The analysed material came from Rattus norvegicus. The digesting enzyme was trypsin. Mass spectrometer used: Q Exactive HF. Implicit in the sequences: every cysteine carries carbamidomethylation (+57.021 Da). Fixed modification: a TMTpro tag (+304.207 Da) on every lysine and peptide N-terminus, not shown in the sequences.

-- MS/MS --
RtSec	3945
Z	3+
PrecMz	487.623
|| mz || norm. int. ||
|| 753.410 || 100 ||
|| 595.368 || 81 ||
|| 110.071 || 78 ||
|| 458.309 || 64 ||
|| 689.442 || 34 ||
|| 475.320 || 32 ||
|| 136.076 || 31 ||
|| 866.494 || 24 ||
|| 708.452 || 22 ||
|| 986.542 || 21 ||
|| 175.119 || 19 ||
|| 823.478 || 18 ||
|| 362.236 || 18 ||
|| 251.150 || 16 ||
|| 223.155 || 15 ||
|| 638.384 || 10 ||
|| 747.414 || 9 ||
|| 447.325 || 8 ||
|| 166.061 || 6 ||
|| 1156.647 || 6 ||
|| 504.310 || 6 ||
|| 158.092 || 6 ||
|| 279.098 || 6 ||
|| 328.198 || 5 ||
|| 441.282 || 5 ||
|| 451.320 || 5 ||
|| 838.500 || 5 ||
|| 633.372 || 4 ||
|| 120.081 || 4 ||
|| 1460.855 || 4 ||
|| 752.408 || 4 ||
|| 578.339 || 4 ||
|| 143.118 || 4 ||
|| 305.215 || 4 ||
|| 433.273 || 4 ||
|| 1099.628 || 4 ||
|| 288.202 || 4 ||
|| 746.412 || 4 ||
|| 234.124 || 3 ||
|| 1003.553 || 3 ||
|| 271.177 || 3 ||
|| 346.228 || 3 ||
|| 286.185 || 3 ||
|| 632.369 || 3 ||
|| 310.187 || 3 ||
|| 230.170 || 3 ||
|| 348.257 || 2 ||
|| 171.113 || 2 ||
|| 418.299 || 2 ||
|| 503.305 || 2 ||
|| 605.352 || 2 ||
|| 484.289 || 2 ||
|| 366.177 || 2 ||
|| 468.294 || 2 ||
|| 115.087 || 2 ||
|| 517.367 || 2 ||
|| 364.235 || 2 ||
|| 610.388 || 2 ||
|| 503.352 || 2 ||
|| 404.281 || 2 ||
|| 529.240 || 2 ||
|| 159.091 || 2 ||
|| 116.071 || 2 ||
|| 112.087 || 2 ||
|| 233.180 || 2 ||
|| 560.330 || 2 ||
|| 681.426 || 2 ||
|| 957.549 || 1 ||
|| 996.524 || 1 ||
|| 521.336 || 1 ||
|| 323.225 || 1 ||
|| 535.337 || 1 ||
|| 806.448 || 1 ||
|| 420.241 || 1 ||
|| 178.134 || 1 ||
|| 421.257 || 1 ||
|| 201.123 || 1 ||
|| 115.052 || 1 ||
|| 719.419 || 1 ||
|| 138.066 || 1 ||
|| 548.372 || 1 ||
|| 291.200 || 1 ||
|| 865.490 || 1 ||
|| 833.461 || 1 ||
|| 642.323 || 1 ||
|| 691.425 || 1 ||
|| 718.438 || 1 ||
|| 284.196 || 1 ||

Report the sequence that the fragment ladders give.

Neutral precursor mass: 1459.847 Da, from m/z 487.623 at charge 3+.

y ladder as read from the C-terminus, with water plus a proton (19.018) as the base:
y1 175.119: +156.101 = R
y2 288.202: +113.083 = L/I
y4 458.309: +170.107 = a gap (could be A + V, or G + L/I, in either order)
y5 595.368: +137.059 = H
y6 708.452: +113.084 = L/I
y7 823.478: +115.026 = D
y8 986.542: +163.064 = Y
y9 1099.628: +113.086 = L/I
Between the last y ion and the whole peptide (MH+): 361.23 = G with the terminal +304.21

b series read N-terminus first; origin at a proton (1.007):
b1 362.236: +361.229 = G with the terminal +304.21
b2 475.320: +113.084 = L/I
b3 638.384: +163.064 = Y
b4 753.410: +115.026 = D
b5 866.494: +113.084 = L/I
b6 1003.553: +137.059 = H

The steps fix GLYDLH(170.107 Da)LR, where a mass stands for residues that they leave open. L = Leu or Ile.

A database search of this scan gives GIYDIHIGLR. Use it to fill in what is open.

IG weighs 170.106, for the gap of 170.107.
Its calculated mass is 1459.847 Da, and the precursor gives 1459.847.

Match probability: 0.99
Interpreted peaks: 175.119 (y1), 288.202 (y2), 458.309 (y4), 595.368 (y5), 708.452 (y6), 823.478 (y7), 986.542 (y8), 1099.628 (y9), 362.236 (b1), 475.320 (b2), 638.384 (b3), 753.410 (b4), 866.494 (b5), 1003.553 (b6), 158.092 (y1-NH3), 271.177 (y2-NH3), 328.198 (y3-NH3), 441.282 (y4-NH3), 578.339 (y5-NH3), 691.425 (y6-NH3), 806.448 (y7-NH3), 447.325 (a2), 610.388 (a3), 838.500 (a5), 1460.855 (p), 143.118 (int(IG-CO)), 171.113 (int(IG)), 223.155 (int(IH-CO)), 251.150 (int(IH)), 279.098 (int(YD)), 284.196 (int(IGL)), 364.235 (int(IHI)), 366.177 (int(DIH)), 421.257 (int(IHIG)), 529.240 (int(YDIH)), 110.071 (imm. H), 112.087 (imm. R-NH3), 136.076 (imm. Y), 305.215 (intact tag)